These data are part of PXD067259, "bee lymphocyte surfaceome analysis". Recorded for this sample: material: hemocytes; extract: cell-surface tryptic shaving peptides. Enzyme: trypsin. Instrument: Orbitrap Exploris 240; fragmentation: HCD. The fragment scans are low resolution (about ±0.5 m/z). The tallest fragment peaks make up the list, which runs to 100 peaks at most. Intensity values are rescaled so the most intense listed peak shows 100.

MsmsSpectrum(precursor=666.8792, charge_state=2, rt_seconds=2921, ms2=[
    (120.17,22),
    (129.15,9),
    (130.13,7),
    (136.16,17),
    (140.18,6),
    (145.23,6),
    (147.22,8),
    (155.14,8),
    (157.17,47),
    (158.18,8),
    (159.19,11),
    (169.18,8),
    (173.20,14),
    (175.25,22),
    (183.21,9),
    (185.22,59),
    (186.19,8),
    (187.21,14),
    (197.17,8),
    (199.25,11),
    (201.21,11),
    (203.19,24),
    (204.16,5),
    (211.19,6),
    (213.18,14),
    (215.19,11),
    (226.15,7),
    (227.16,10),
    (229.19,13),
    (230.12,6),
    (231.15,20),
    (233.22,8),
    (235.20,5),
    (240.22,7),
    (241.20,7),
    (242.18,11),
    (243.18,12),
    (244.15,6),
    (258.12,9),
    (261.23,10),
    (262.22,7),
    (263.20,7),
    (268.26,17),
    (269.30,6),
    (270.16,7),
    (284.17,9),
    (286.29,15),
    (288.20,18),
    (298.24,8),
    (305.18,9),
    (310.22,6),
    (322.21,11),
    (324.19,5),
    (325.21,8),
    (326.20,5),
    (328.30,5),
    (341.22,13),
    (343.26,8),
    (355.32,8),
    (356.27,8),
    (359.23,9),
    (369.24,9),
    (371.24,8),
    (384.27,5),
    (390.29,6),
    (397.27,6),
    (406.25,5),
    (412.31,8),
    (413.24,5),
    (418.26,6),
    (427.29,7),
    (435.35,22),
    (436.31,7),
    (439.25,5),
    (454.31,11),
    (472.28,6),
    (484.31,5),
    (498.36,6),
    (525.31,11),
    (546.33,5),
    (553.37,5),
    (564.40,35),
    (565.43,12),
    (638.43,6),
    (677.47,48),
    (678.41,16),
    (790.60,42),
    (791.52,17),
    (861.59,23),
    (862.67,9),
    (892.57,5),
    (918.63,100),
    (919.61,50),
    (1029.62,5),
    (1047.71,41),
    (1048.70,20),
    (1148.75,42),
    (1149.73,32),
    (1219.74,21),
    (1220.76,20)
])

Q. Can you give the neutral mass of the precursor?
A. Subtract 1.00728 from the m/z and multiply the result by 2: 1331.744 Da.

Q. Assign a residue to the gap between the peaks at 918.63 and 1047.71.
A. The match is glutamate (E): gap 129.08, residue mass 129.04.

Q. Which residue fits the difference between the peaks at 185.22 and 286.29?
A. Spacing 101.07 -> threonine (T), residue mass 101.05.

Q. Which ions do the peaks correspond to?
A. 175.25 (y1) | 322.21 (y2) | 435.35 (y3) | 564.40 (y4) | 677.47 (y5) | 790.60 (y6) | 861.59 (y7) | 918.63 (y8) | 1047.71 (y9) | 1148.75 (y10) | 1219.74 (y11) | 185.22 (b2) | 286.29 (b3) | 472.28 (b5) | 418.26 (y3-NH3) | 546.33 (y4-H2O) | 1029.62 (y9-H2O) | 268.26 (b3-H2O) | 397.27 (b4-H2O) | 454.31 (b5-H2O) | 525.31 (b6-H2O) | 638.43 (b7-H2O) | 157.17 (a2) | 120.17 (imm. F) | 436.31 (y3+i) | 565.43 (y4+i) | 678.41 (y5+i) | 791.52 (y6+i) | 862.67 (y7+i) | 919.61 (y8+i) | 1048.70 (y9+i) | 1149.73 (y10+i) | 1220.76 (y11+i)

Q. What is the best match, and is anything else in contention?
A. IATEGALIELFR - 0.99